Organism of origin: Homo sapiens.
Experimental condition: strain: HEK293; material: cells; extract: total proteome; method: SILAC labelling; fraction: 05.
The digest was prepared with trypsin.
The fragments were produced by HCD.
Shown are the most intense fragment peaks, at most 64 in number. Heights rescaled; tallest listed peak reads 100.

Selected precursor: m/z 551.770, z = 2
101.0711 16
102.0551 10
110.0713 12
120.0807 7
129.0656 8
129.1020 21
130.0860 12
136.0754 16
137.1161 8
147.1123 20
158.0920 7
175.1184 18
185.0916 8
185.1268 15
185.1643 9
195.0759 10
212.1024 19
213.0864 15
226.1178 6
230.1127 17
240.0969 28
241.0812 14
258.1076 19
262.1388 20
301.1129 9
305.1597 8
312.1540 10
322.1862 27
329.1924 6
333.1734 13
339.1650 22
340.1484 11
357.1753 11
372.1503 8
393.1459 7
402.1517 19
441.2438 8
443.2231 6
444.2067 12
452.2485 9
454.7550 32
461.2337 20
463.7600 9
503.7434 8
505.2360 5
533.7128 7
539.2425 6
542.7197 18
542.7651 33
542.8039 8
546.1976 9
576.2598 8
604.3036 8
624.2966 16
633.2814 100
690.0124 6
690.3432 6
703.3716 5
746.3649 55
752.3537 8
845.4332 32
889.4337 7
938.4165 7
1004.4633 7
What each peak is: 101.0711 [a1], 102.0551 [imm E], 129.1020 [y1-H2O], 130.0860 [y1-NH3], 147.1123 [y1], 230.1127 [a2], 240.0969 [b2-H2O], 241.0812 [b2-NH3], 258.1076 [b2], 262.1388 [y2], 301.1129 [internal GDQ], 333.1734 [y3], 339.1650 [b3-H2O], 340.1484 [b3-NH3], 357.1753 [b3], 372.1503 [internal GDQA], 443.2231 [y4-H2O], 444.2067 [y4-NH3], 452.2485 [b4-H2O], 461.2337 [y4], 542.7651 [p-H2O^2+], 576.2598 [y5], 624.2966 [b6-H2O], 633.2814 [y6], 746.3649 [y7], 752.3537 [b7-H2O], 845.4332 [y8], 938.4165 [b9-H2O]
Call: QEVIGDQADK
Conf.: 0.99
Molecular formula: C45H75N13O19 | Monoisotopic mass: 1101.5302 Da | Share of listed intensity explained: 59% | Bonds covered: 8 of 9 | Protein's organism: Homo sapiens | Observed mass: 1101.525 Da